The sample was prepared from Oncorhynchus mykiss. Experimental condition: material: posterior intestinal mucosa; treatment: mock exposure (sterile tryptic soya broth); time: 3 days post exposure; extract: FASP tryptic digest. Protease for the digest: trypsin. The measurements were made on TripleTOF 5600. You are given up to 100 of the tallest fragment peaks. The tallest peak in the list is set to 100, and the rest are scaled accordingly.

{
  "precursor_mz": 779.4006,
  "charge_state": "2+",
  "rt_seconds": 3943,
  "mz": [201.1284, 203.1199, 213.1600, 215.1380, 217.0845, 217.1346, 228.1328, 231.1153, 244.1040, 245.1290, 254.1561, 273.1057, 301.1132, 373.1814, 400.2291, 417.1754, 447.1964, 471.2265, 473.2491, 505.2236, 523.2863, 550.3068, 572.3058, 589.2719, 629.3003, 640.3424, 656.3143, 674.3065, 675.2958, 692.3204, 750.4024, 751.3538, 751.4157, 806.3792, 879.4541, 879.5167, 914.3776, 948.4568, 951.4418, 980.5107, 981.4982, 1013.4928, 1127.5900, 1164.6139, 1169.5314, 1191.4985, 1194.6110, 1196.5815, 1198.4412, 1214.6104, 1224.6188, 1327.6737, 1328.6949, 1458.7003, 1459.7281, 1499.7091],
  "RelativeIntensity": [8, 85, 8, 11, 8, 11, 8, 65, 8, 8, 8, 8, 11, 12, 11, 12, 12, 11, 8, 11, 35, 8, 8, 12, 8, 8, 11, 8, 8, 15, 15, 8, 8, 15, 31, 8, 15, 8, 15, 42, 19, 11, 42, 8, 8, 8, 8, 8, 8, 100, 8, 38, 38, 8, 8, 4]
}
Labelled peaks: 523.2863 (y4), 750.4024 (y6 +NI), 879.4541 (y7 +E), 980.5107 (y8 +T), 1127.5900 (y9 +F), 1214.6104 (y10 +S), 1327.6737 (y11 +L), 231.1153 (b2 +VM), 1196.5815 (y10-H2O), 203.1199 (a2), 217.1346 (int. ML-CO), 228.1328 (int. NI), 245.1290 (int. ML)
Assignment: VMLSFTENINYVK - near certain, 99%
Formula: C71H112N16O21S; Precursor error: -2.7 ppm; Backbone bonds with an ion: 7 of 12; Measured neutral mass: 1556.787 Da